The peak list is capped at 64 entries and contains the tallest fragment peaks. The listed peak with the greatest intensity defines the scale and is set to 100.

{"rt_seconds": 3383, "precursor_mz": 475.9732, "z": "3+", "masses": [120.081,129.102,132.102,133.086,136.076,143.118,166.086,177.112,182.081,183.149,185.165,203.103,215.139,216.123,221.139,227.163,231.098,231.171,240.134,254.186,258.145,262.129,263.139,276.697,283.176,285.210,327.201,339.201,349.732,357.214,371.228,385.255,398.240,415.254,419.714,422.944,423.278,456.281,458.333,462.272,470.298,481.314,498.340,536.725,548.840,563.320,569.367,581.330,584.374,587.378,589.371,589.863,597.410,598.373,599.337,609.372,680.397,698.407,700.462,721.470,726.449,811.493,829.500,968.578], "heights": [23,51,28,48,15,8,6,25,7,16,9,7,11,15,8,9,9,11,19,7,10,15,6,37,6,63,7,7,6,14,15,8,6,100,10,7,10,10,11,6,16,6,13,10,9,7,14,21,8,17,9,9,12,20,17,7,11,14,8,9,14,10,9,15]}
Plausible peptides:
  KKQLVEIEKVVL (near certain)
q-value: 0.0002 | Precursor neutral mass: 1424.898 Da
Peak identities: b2 2+ 129.10, y1 132.10, y2 231.17, int. EK-H2O 240.13, int. EK 258.15, int. EKV-H2O 339.20, int. EKV 357.21, int. IEK 371.23, b3 385.26, y7 2+ 415.25, y8-NH3 2+ 456.28, y4 458.33, precursor-NH3 3+ 470.30, b4-NH3 481.31, b4 498.34, b9 2+ 548.84, y5-H2O 569.37, y5 587.38, b10-H2O 2+ 589.37, b10-NH3 2+ 589.86, b5 597.41, b10 2+ 598.37, y6 700.46, b6 726.45, y7-H2O 811.49, y7 829.50, b8 968.58

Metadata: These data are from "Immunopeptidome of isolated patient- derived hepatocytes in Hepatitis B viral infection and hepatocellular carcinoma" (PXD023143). The specimen is from Homo sapiens. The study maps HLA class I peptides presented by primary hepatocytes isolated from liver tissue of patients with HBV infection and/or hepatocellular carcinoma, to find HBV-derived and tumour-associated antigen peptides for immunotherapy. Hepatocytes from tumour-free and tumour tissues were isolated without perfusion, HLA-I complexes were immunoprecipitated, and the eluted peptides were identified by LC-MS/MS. Sample details: extract: HLA-I bound peptides (immunoprecipitation). Undigested sample; no protease applied. Fragmentation: HCD; instrument: Orbitrap Fusion Lumos.